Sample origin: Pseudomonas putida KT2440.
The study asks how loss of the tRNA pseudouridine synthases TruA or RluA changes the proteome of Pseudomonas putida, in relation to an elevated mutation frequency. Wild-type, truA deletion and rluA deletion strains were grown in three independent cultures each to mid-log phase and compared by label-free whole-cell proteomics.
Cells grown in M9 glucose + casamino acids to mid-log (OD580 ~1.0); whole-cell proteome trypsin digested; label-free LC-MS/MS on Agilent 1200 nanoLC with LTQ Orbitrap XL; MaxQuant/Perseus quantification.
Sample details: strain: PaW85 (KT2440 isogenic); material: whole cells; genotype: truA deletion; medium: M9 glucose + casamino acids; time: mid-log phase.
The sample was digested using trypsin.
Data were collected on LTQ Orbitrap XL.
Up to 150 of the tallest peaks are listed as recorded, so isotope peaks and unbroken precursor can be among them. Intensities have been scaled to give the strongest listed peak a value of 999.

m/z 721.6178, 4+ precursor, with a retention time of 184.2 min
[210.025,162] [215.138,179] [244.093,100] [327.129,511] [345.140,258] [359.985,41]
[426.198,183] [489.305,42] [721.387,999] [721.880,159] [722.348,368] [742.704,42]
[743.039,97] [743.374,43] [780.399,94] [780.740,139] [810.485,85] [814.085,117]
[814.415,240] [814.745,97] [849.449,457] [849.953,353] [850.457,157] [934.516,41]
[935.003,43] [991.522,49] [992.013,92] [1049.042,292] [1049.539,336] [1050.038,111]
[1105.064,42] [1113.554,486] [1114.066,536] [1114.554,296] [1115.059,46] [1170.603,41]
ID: DAGTVTLEDNGIGMSREDVIAHLGTIAK [90%]
Molecular formula: C121H203N35O44S
Calculated mass: 2882.4444 Da
Share of listed intensity explained: 69%
Bond coverage: 11 of 27
Taxon: Pseudomonas putida
Neutral mass: 2882.442 Da
Peak annotations: [(1114.07, "y21++ isotope"), (327.13, "b4-H2O"), (1113.55, "y21++"), (849.45, "y16++"), (849.95, "y16++ isotope"), (1049.54, "y20++ isotope"), (1049.04, "y20++"), (345.14, "b4"), (814.42, "y23+++ isotope"), (426.20, "b5-H2O"), (215.14, "internal TL"), (850.46, "y16++ 2nd isotope"), (780.74, "y22+++ isotope"), (814.09, "y23+++"), (1050.04, "y20++ 2nd isotope"), (244.09, "b3"), (743.04, "y21+++ isotope"), (814.75, "y23+++ 2nd isotope"), (780.40, "y22+++"), (810.49, "y8"), (991.52, "y19++"), (743.37, "y21+++ 2nd isotope"), (489.31, "y5"), (742.70, "y21+++"), (1105.06, "y21-NH3++"), (934.52, "y18++")]